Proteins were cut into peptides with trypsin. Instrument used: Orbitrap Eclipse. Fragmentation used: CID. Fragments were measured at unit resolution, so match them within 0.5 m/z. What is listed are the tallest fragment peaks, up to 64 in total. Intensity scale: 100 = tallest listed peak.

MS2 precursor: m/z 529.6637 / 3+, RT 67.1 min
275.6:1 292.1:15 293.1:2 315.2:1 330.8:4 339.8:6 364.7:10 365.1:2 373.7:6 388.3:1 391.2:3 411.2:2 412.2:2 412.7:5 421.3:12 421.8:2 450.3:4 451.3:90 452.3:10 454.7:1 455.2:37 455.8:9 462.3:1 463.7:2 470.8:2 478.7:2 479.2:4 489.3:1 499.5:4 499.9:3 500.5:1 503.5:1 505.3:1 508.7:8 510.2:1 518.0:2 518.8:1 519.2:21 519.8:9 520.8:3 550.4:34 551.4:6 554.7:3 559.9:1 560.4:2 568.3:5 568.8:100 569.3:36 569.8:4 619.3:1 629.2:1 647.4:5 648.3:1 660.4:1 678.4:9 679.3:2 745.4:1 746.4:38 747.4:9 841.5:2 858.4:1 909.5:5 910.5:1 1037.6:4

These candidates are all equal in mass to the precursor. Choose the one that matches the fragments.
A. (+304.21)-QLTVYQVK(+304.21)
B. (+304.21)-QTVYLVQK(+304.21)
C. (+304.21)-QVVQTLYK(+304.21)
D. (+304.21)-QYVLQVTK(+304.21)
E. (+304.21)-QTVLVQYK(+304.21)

The answer is A.

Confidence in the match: high
Explained peaks: 339.8 y3^2; 364.7 b4-H2O^2; 373.7 b4^2; 421.3 y4^2; 451.3 y1; 452.3 y1 iso1; 455.2 b5^2; 519.2 b6^2; 550.4 y2; 551.4 y2 iso1; 568.8 b7^2; 647.4 b3; 648.3 b3 iso1; 678.4 y3; 679.3 y3 iso1; 746.4 b4; 747.4 b4 iso1; 841.5 y4; 909.5 b5; 910.5 b5 iso1; 1037.6 b6